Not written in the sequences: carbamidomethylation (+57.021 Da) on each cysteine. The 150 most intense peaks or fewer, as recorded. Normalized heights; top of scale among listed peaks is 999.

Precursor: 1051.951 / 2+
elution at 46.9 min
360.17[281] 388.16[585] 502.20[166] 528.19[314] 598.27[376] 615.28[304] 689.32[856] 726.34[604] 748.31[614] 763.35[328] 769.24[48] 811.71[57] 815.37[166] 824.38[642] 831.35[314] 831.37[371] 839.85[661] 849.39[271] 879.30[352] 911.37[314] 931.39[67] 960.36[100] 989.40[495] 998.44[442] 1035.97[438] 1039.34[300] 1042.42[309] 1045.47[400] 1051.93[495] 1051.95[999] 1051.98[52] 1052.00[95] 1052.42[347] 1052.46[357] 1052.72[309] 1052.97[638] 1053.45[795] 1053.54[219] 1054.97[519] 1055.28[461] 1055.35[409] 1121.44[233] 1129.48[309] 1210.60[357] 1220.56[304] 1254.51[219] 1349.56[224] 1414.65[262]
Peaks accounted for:
726.34,y8
1254.51,y12
388.16,b3 +INC
502.20,b4 +N
615.28,b5 +I
849.39,b7 +FS
598.27,b5-NH3
831.37,b7-H2O
360.17,a3
1051.95,p 2+
Peptide candidates:
1. INCNIFSYDYSGYGASSGK (tentative)

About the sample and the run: The sample: organism: Macaca fascicularis; material: sperm. The digesting enzyme was trypsin. Analysis was carried out on timsTOF Pro.